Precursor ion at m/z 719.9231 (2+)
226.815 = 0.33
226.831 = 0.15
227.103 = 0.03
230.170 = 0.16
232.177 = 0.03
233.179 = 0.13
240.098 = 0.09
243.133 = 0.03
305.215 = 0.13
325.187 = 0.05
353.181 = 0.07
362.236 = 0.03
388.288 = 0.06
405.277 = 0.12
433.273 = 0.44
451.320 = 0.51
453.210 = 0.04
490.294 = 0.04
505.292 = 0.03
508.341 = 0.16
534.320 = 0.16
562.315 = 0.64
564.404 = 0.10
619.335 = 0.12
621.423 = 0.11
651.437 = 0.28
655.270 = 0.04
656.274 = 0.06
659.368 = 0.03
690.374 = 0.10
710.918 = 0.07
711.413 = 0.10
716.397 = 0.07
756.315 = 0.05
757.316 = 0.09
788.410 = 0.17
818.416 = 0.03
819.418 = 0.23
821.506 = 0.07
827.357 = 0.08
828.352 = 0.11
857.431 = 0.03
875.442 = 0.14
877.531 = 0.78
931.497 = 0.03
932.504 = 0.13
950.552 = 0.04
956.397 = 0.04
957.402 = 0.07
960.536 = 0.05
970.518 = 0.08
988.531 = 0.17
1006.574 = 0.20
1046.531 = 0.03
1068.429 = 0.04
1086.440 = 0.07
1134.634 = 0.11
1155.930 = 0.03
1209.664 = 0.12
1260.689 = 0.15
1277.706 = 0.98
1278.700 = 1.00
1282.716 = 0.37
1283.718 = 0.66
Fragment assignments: 305.215 [cleaved tag] | 405.277 [a1] | 433.273 [b1] | 451.320 [y1] | 534.320 [a2] | 562.315 [b2] | 564.404 [y2] | 651.437 [y3] | 659.368 [b3] | 710.918 [p-H2O++] | 711.413 [p-NH3++] | 788.410 [b4] | 857.431 [b5-H2O] | 875.442 [b5] | 877.531 [y5] | 960.536 [a6] | 970.518 [b6-H2O] | 988.531 [b6] | 1006.574 [y6]
Candidate sequences:
  (tmtpro)-QEPESIK(tmtpro) (prob. 0.99)
Modified residues: a TMTpro tag on the N-terminus and a TMTpro tag on K7
Theoretical neutral mass: 1437.8324 Da
Precursor error: -0.6 ppm
Matched intensity: 39%
Cleavages seen: 6 of 6
Protein match: RNA methyltransferase, TrmH family, group 1 (Bd3538, Q6MHK3)
Protein's organism: Bdellovibrio bacteriovorus
Residues the ladder does not order: none

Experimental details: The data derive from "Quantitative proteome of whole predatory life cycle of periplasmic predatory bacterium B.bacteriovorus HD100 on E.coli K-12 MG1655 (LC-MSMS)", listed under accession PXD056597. The sample was obtained from Bdellovibrio bacteriovorus HD100. Conditions of this sample: strain: HD100 and K-12 MG1655; material: cell pellet; genotype: wild type; medium: Ca/HEPES buffer. Digestion enzyme: trypsin. The peptides were measured on Orbitrap Fusion Lumos.